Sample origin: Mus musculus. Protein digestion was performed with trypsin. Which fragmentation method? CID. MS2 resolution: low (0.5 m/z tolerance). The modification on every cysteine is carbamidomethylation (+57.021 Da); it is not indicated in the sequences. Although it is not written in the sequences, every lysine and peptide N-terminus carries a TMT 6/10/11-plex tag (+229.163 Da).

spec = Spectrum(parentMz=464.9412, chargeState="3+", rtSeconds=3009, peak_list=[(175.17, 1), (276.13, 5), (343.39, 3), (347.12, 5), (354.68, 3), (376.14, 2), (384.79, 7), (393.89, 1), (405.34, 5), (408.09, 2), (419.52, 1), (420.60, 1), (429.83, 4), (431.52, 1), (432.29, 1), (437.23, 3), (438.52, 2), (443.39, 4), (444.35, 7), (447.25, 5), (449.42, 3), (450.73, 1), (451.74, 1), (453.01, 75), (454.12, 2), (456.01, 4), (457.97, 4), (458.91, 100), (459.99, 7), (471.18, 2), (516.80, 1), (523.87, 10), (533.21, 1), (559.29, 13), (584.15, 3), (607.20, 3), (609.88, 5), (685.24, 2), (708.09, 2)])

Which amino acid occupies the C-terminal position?
Residue: arginine (R).

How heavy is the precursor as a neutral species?
M = (m/z − 1.00728) × 3 = 1391.802 Da.

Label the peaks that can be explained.
mz,ion
276.13,y(2)
347.12,y(3)
607.20,y(5)
354.68,y(6)^2
405.34,y(7)^2
584.15,b(4)
523.87,b(8)^2
559.29,b(9)^2
609.88,b(10)^2
458.91,p-H2O^3

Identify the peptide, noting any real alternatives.
GAILTTM(ox)LATR - confident

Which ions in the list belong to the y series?
y2, y3, y5, y6 and y7.

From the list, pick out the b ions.
b4, b8, b9 and b10.

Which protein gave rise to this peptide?
Calcium/calmodulin-dependent protein kinase type II subunit alpha (Camk2a, P11798), residues 301 to 311 (not unique: other genes encoding it, 2).

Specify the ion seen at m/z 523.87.
m/z: 523.87 | Ion: b(8)^2 | Description: the first 8 residues (GAILTTML), charge 2+